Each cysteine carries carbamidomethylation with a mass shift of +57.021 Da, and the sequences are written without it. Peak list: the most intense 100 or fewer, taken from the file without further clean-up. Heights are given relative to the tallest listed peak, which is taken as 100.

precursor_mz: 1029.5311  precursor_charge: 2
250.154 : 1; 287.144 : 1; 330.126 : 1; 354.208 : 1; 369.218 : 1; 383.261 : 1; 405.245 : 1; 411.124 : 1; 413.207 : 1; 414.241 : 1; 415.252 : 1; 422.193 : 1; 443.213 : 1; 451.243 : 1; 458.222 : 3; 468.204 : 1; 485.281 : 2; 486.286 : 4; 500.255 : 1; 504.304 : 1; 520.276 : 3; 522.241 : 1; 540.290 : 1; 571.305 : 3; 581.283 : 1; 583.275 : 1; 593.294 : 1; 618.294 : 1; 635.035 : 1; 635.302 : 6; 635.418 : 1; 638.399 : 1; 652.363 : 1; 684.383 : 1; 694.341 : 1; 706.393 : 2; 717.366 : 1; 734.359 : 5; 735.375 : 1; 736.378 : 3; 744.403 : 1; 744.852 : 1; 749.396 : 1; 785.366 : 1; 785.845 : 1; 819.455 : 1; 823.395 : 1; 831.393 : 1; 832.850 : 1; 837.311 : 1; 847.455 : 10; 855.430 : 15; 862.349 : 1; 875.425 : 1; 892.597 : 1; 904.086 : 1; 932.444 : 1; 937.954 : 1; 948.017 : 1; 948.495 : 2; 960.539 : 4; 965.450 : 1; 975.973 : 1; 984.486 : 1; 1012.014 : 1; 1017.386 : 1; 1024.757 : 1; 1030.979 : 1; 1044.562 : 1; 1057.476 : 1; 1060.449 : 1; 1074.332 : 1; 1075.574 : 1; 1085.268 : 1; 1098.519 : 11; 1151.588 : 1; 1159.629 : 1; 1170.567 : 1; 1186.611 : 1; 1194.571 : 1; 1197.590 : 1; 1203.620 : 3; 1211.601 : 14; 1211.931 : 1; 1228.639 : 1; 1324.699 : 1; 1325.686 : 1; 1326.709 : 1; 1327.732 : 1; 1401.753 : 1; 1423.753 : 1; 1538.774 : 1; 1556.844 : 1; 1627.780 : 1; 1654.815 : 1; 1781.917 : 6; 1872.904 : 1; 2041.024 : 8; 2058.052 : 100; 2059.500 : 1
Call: YIKDDVILNEPSADAPAAR (confidence 90%)
Mods: none; Source protein: Integral membrane protein 2B (Itm2b, O89051); Protein's organism: Mus musculus
Assigned peaks: 330.126 internal-DDV; 405.245 b3; 414.241 y4; 443.213 internal-DDVI; 458.222 internal-KDDV; 485.281 y5; 520.276 b4; 635.302 b5; 819.455 a7; 847.455 b7; 855.430 y9; 960.539 b8; 1098.519 y11; 1194.571 y12-NH3; 1203.620 b10; 1211.601 y12; 1423.753 y14; 1538.774 y15; 1627.780 b15-NH3; 2058.052 p

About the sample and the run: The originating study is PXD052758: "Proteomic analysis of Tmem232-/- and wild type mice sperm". The specimen is from Mus musculus. Sample conditions: material: sperm from caudal epididymis; time: 8 weeks old; multiplexed genotypes: Tmem232 knockout and wild type. Protein digestion was performed with trypsin. The instrument used was timsTOF Pro. Fragment peaks have been charge-reduced to 1+ wherever their charge could be determined.